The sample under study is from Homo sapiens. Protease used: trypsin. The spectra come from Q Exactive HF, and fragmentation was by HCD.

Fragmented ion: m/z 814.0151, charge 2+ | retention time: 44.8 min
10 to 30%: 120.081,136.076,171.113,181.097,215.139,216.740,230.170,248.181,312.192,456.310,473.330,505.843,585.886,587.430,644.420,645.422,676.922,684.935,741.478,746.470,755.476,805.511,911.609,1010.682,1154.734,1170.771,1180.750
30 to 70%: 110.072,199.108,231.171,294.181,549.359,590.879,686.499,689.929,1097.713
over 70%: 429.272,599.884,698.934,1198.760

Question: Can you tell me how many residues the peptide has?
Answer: 11 residues in total.

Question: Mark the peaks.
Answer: 599.884 b7++, 698.934 b9++, 429.272 y4, 1198.760 b7, 689.929 b9-H2O++, 199.108 int TP, 686.499 b2, 549.359 b6++, 231.171 y2, 590.879 b7-H2O++, 294.181 int PTL-H2O, 1097.713 b6, 181.097 int TP-H2O, 755.476 b10++, 171.113 int TP-CO, 230.170 cleaved tag, 1010.682 b5, 505.843 b5++, 587.430 b1, 746.470 b10-H2O++, 312.192 int PTL, 1180.750 b7-H2O, 215.139 int TL, 911.609 b4, 1170.771 a7

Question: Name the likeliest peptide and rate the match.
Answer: (tmt)-K(tmt)VPQVSTPTLV, probability 99%

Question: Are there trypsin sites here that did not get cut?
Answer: 1, namely after K1.